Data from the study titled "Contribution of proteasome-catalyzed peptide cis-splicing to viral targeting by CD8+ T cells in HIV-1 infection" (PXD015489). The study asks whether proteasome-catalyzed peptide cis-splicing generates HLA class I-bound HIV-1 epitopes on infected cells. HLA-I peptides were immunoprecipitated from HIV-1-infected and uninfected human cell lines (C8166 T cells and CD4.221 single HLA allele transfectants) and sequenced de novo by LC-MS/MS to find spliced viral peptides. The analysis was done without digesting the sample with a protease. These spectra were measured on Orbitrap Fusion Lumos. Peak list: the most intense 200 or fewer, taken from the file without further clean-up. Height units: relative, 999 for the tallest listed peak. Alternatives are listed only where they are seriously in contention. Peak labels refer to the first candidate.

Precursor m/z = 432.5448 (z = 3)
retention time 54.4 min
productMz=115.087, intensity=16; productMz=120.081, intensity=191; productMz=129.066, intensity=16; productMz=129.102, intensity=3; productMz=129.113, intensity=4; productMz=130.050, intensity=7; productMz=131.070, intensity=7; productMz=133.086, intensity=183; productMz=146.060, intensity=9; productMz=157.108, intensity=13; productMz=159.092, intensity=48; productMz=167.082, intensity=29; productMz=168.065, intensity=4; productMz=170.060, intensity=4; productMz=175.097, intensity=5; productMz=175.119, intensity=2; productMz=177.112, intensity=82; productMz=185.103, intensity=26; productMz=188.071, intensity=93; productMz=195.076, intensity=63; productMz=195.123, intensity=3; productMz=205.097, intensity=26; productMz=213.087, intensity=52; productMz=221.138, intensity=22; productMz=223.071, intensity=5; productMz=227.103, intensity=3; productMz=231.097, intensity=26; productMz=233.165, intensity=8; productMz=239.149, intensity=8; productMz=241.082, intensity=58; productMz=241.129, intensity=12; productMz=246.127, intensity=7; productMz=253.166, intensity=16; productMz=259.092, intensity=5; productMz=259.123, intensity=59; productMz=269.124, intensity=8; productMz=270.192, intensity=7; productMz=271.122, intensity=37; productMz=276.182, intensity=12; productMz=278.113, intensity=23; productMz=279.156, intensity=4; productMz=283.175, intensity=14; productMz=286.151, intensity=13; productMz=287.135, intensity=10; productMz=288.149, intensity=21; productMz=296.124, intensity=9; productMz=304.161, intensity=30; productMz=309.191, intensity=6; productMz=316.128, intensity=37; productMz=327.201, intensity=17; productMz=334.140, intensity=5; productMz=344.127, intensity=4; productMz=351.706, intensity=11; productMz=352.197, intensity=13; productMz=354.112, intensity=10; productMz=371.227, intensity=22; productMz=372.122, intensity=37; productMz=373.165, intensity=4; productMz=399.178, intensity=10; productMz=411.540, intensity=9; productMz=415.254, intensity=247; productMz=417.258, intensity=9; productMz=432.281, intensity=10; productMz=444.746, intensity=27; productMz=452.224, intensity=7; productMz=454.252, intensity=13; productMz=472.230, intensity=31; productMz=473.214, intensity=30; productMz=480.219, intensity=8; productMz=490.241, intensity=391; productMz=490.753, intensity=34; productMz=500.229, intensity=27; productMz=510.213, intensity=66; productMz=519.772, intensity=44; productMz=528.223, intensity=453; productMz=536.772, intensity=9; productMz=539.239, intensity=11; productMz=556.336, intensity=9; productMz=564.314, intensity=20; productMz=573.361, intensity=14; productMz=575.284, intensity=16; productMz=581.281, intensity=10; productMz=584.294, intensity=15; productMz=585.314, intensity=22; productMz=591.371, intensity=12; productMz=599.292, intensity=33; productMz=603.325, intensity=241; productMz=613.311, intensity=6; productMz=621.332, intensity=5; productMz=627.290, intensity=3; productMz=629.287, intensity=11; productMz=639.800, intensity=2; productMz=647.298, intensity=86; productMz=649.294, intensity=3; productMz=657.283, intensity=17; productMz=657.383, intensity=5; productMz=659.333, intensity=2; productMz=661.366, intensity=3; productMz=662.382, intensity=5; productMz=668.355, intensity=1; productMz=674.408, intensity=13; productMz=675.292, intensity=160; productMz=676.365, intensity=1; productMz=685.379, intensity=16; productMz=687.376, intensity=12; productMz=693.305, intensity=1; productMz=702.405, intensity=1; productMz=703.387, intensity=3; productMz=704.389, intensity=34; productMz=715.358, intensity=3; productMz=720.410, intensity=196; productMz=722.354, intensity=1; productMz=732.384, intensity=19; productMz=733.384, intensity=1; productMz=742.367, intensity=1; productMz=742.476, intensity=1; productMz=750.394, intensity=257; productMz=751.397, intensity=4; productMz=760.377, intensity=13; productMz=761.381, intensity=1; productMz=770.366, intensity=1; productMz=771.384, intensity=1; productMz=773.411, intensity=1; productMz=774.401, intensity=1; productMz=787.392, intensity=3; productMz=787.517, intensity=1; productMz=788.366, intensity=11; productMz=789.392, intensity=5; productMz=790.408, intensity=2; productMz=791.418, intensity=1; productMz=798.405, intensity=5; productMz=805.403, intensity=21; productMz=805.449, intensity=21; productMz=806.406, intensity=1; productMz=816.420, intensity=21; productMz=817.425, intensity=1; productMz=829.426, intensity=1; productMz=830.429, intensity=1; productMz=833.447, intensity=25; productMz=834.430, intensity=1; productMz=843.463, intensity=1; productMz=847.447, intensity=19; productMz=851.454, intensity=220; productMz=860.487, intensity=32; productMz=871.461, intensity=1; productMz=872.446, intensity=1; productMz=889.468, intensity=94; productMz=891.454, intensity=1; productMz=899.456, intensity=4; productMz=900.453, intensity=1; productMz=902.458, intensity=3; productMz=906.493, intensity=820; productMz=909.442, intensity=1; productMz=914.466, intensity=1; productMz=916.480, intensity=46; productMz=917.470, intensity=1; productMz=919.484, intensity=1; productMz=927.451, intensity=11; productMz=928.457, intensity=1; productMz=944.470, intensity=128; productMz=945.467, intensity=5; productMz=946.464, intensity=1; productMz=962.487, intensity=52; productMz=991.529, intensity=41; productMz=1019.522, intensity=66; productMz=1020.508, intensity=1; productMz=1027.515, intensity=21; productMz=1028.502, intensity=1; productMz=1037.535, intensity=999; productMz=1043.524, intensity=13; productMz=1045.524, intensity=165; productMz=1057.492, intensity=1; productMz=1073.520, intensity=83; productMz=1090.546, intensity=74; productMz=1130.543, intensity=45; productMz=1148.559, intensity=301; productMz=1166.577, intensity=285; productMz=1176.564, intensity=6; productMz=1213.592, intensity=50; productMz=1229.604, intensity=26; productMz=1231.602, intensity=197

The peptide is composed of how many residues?
The peptide is 9 residues long.

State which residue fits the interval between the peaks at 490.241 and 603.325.
Gap 113.084: leucine or isoleucine (L/I), residue mass 113.084.

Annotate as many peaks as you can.
205.097 y1
334.140 y2
490.241 y3
603.325 y4
750.394 y5
906.493 y6
1037.535 y7
1166.577 y8
259.092 b2
693.305 b5
962.487 b7
316.128 y2-18
472.230 y3-18
473.214 y3-17
585.314 y4-18
732.384 y5-18
889.468 y6-17
444.746 y6-18^2
1019.522 y7-18
1020.508 y7-17
1148.559 y8-18
575.284 y8-17^2
241.082 b2-18
372.122 b3-18
528.223 b4-18
675.292 b5-18
944.470 b7-18
1073.520 b8-18
231.097 a2
270.192 int(LR)
286.151 int(RE)
288.149 int(MR)
417.258 int(RFL)
573.361 int(RFLR)
120.081 imm. F
129.113 imm. R
159.092 imm. W
733.384 y5-18+i
751.397 y5+i
945.467 b7-18+i
946.464 b7-18+2i

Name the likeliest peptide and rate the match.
{"EEMRFLREW": "confident, 99%"}

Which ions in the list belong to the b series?
b2, b5 and b7.

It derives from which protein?
Putative protein FAM10A5 (ST13P5, Q8NFI4), residues 26 to 34 (not unique: other genes encoding it, 1).

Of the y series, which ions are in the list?
y1, y2, y3, y4, y5, y6, y7 and y8.